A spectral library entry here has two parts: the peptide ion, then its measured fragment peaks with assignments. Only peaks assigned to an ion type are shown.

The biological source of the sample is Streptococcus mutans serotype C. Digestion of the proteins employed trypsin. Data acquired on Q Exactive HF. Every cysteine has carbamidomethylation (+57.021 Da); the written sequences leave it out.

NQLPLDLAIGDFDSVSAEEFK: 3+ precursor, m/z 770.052
226.082	266	b_2-17
243.108	833	b_2
286.142	155	internal-IGD
294.181	274	y_2
326.170	582	internal-PLD
356.192	596	b_3
405.213	191	y_7^2
439.253	250	internal-LPLD
510.292	258	internal-PLDLA
681.357	274	b_6
710.339	999	y_6
794.439	252	b_7
848.447	178	b_8-17
865.471	195	b_8
896.433	725	y_8
1011.455	572	y_9
1330.566	665	y_12
How sure: 99%

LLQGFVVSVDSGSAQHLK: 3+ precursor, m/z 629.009
130.086	76	y_1-17
147.113	338	y_1
199.180	868	a_2
227.175	164	b_2
304.164	300	internal-GFV
333.154	368	internal-QGF
397.252	350	y_3
414.214	91	y_8^2
564.777	65	y_11^2
596.347	81	y_5
683.380	178	y_6
740.410	379	y_7
827.444	532	y_8
924.445	98	y_9-18
942.460	964	y_9
1041.529	326	y_10
1128.561	999	y_11
1227.626	559	y_12
How sure: 99%

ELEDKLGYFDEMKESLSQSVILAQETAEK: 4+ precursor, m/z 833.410
243.134	133	b_2
258.143	47	y_2-18
347.192	77	y_3
448.239	202	y_4
577.283	187	y_5
688.316	171	y_6-17
705.336	352	y_6
710.374	156	b_6-18
728.385	79	b_6
776.377	999	y_7
785.398	63	b_7
889.460	855	y_8
930.455	80	b_8-18
948.469	81	b_8
1002.545	761	y_9
1077.529	66	b_9-18
1095.537	74	b_9
1106.502	206	b_19-18^2
1115.507	70	b_19^2
1156.037	60	b_20-18^2
1212.592	74	b_21-18^2
1470.655	66	b_12
How sure: 99%

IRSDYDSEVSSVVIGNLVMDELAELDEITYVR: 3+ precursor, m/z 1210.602
285.155	336	internal-IGN
538.296	462	y_4
660.804	140	b_12-18^2
750.337	136	b_6
780.428	473	y_6
895.455	665	y_7
966.408	444	b_8
1008.526	477	y_8
1037.487	114	a_9
1065.469	304	b_9
1137.572	711	y_9
1208.610	999	y_10
1221.526	190	b_11-18
1239.559	182	b_11
1310.612	134	a_12
1321.681	466	y_11
1338.605	534	b_12
1437.701	741	b_13
1450.733	164	y_12
1550.747	172	b_14
1551.760	194	b_14 isotope
1565.755	378	y_13
1696.803	710	y_14
1795.841	470	y_15
2080.018	154	y_18
How sure: 99%